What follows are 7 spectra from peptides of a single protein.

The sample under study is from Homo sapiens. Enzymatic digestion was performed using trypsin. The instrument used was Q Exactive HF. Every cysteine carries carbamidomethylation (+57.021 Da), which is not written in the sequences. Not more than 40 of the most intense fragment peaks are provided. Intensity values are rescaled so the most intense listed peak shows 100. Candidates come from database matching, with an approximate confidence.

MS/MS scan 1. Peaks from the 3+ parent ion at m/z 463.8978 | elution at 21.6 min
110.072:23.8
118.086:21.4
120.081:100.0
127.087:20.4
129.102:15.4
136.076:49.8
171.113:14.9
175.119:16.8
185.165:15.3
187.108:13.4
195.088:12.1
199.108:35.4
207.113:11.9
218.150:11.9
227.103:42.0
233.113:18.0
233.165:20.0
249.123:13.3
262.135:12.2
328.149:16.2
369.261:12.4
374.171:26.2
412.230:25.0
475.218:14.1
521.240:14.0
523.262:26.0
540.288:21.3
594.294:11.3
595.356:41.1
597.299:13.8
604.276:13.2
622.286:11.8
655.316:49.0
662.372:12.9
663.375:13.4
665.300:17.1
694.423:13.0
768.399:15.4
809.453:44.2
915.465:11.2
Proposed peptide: TPEFFIDQGHAK - 99%
Labelled peaks:
| m/z | ion |
|---|---|
| 110.072 | imm(H) |
| 120.081 | imm(F) |
| 129.102 | y1-H2O |
| 171.113 | a2 |
| 195.088 | int GH |
| 199.108 | b2 |
| 218.150 | y2 |
| 227.103 | int PE |
| 262.135 | y5-NH3^2+ |
| 328.149 | b3 |
| 374.171 | int PEF |
| 412.230 | y4 |
| 475.218 | b4 |
| 521.240 | int PEFF |
| 523.262 | y5-NH3 |
| 540.288 | y5 |
| 594.294 | a5 |
| 604.276 | b5-H2O |
| 622.286 | b5 |
| 655.316 | y6 |
| 768.399 | y7 |
| 915.465 | y8 |

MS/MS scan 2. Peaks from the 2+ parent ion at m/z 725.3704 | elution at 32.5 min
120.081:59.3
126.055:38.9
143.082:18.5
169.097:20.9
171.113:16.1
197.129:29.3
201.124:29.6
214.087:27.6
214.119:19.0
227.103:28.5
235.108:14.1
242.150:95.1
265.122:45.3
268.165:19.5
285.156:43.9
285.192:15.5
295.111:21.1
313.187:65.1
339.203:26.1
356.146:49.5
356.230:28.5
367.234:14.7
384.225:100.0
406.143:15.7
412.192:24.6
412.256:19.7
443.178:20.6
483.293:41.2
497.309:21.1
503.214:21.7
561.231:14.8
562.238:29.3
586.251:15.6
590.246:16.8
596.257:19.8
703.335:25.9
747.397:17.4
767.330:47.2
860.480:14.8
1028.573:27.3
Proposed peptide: AAVAAVLSPEEFM(+15.99)V - 99%
Labelled peaks:
| m/z | ion |
|---|---|
| 120.081 | imm(F) |
| 143.082 | b2 |
| 171.113 | int AV |
| 201.124 | y2-CH4SO |
| 227.103 | int PE |
| 242.150 | b3 |
| 265.122 | y2 |
| 285.192 | a4 |
| 295.111 | int FM(+15.99) |
| 313.187 | b4 |
| 356.146 | int PEE |
| 356.230 | a5 |
| 384.225 | b5 |
| 412.192 | y3 |
| 443.178 | int SPEE |
| 483.293 | b6 |
| 503.214 | int PEEF |
| 703.335 | y6-CH4SO |
| 767.330 | y6 |

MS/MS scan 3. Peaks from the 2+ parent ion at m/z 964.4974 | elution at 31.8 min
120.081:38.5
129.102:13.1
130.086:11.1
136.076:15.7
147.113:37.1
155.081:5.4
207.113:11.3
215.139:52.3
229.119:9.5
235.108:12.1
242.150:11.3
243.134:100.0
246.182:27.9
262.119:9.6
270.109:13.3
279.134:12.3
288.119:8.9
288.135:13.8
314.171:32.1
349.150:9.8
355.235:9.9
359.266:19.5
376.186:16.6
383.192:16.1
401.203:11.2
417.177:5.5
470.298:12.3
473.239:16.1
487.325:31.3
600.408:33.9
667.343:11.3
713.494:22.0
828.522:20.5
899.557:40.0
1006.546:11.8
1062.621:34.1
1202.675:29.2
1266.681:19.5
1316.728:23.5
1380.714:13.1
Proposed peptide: IEASFNGM(+15.99)YADLLQLVK - 99%
Labelled peaks:
| m/z | ion |
|---|---|
| 120.081 | imm(F) |
| 129.102 | y1-H2O |
| 130.086 | y1-NH3 |
| 136.076 | imm(Y) |
| 147.113 | y1 |
| 207.113 | int SF-CO |
| 215.139 | a2 |
| 229.119 | int DL |
| 235.108 | int SF |
| 242.150 | int LQ |
| 243.134 | b2 |
| 246.182 | y2 |
| 262.119 | int FN |
| 270.109 | int EAS-H2O |
| 288.119 | int EAS |
| 314.171 | b3 |
| 349.150 | int SFN |
| 355.235 | int LLQ |
| 359.266 | y3 |
| 383.192 | b4-H2O |
| 401.203 | b4 |
| 470.298 | y4-NH3 |
| 487.325 | y4 |
| 600.408 | y5 |
| 713.494 | y6 |
| 828.522 | y7 |
| 899.557 | y8 |
| 1062.621 | y9 |
| 1202.675 | y11-CH4SO |
| 1266.681 | y11 |
| 1316.728 | y12-CH4SO |
| 1380.714 | y12 |

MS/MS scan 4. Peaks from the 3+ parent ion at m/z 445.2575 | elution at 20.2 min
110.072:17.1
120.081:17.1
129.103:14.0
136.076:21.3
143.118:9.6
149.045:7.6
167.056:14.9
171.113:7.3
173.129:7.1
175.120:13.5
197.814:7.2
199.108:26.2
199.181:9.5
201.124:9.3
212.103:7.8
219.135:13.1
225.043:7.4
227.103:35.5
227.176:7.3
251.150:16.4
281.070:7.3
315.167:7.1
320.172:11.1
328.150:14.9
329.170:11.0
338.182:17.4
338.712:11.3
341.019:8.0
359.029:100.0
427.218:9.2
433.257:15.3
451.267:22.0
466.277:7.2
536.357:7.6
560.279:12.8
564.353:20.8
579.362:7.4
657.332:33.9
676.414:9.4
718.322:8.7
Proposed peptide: IHSILLPNQNGK - 99%
Labelled peaks:
| m/z | ion |
|---|---|
| 110.072 | imm(H) |
| 129.103 | y1-H2O |
| 251.150 | b2 |
| 320.172 | b3-H2O |
| 329.170 | y6^2+ |
| 338.182 | b3 |
| 433.257 | b4-H2O |
| 451.267 | b4 |
| 536.357 | a5 |
| 560.279 | y5 |
| 564.353 | b5 |
| 657.332 | y6 |

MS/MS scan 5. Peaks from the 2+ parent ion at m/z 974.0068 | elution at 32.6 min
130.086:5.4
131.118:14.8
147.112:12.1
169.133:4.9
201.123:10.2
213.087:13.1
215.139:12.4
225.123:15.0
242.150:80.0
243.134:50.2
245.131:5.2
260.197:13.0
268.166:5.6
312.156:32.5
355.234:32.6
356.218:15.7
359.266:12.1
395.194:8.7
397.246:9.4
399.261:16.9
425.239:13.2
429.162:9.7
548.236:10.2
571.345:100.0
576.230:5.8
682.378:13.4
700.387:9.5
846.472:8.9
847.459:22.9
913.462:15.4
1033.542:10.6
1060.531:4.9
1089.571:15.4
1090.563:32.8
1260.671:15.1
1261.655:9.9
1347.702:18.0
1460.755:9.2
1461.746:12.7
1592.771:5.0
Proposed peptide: IQLMNSGIGWFQ(+0.98)PDVLK - 99%
Labelled peaks:
| m/z | ion |
|---|---|
| 130.086 | y1-NH3 |
| 147.112 | y1 |
| 213.087 | int PD |
| 225.123 | b2-NH3 |
| 242.150 | b2 |
| 245.131 | int LM |
| 260.197 | y2 |
| 312.156 | int PDV |
| 355.234 | b3 |
| 359.266 | y3 |
| 425.239 | int PDVL |
| 571.345 | y5 |
| 682.378 | y6-H2O |
| 700.387 | y6 |
| 847.459 | y7 |
| 1033.542 | y8 |
| 1090.563 | y9 |
| 1260.671 | y11 |
| 1347.702 | y12 |
| 1461.746 | y13 |
| 1592.771 | y14 |

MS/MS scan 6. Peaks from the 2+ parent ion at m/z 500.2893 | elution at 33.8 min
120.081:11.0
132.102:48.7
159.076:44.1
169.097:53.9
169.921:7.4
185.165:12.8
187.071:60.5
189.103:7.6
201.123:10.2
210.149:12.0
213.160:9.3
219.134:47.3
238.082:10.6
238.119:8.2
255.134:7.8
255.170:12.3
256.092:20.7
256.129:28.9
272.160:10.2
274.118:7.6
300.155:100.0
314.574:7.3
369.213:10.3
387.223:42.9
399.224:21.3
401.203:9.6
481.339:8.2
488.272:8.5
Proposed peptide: DALVLTPASL - 99%
Labelled peaks:
| m/z | ion |
|---|---|
| 132.102 | y1 |
| 159.076 | a2 |
| 169.097 | int PA |
| 185.165 | int LV-CO |
| 187.071 | b2 |
| 201.123 | y2-H2O |
| 213.160 | int LV |
| 219.134 | y2 |
| 238.119 | int PAS-H2O |
| 256.129 | int PAS |
| 272.160 | a3 |
| 300.155 | b3 |
| 369.213 | y4-H2O |
| 387.223 | y4 |
| 399.224 | b4 |
| 488.272 | y5 |

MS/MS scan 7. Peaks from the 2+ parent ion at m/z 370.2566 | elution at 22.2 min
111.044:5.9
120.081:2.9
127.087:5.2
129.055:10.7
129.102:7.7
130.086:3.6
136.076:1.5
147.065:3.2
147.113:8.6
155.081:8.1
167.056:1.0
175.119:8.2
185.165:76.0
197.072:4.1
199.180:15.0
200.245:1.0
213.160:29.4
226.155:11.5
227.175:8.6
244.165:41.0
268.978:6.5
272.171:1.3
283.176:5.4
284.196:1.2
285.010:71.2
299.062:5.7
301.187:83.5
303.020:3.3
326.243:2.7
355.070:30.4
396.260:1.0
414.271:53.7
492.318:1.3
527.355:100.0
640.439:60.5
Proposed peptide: VLILGPK - 99%
Labelled peaks:
| m/z | ion |
|---|---|
| 127.087 | int GP-CO |
| 129.102 | y1-H2O |
| 130.086 | y1-NH3 |
| 147.113 | y1 |
| 155.081 | int GP |
| 185.165 | a2 |
| 199.180 | int LI-CO |
| 213.160 | b2 |
| 226.155 | y2-H2O |
| 227.175 | int LI |
| 244.165 | y2 |
| 283.176 | y3-H2O |
| 284.196 | int ILG |
| 301.187 | y3 |
| 326.243 | b3 |
| 396.260 | y4-H2O |
| 414.271 | y4 |
| 527.355 | y5 |
| 640.439 | y6 |

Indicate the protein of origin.
BPI fold-containing family B member 1 (BPIFB1, Q8TDL5).

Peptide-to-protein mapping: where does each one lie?
VLILGPK (28-34), IEASFNGMYADLLQLVK (204-220), AAVAAVLSPEEFMV (291-304), TPEFFIDQGHAK (345-356), IQLMNSGIGWFQPDVLK (407-423), IHSILLPNQNGK (430-441), DALVLTPASL (466-475).

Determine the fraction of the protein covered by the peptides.
18% of the sequence (89 out of 484 residues).